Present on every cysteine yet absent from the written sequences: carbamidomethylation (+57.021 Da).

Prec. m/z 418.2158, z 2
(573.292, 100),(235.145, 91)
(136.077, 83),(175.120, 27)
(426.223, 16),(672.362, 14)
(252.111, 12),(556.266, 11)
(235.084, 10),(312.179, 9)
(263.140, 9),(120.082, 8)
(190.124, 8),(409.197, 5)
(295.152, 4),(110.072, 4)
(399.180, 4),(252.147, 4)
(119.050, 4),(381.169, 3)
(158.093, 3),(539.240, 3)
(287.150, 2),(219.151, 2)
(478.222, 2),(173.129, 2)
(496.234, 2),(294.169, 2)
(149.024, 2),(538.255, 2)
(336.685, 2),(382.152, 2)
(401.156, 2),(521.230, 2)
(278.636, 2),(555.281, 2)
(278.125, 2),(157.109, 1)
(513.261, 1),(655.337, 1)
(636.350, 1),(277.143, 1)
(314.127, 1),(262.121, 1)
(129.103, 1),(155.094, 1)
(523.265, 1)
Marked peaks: 175.120 [y1 +R], 312.179 [y2 +H], 426.223 [y3 +N], 573.292 [y4 +F], 287.150 [y4(2+)], 672.362 [y5 +V], 336.685 [y5(2+)], 263.140 [b2 +YV], 157.109 [y1-H2O], 158.093 [y1-NH3], 294.169 [y2-H2O], 295.152 [y2-NH3], 409.197 [y3-NH3], 555.281 [y4-H2O], 556.266 [y4-NH3], 278.636 [y4-NH3(2+)], 655.337 [y5-NH3], 235.145 [a2], 252.111 [NH internal], 262.121 [FN internal], 399.180 [FNH internal], 110.072 [Imm-H], 120.082 [Imm-F], 136.077 [Imm-Y]
Potential peptides:
1. YVFNHR, 99%
PTMs: none
Elemental formula: C39H54N12O9
Monoisotopic mass: 834.4137 Da
Error: +4.0 ppm
Taxon: Homo sapiens

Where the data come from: The sample is from Homo sapiens. The data were collected using HCD fragmentation.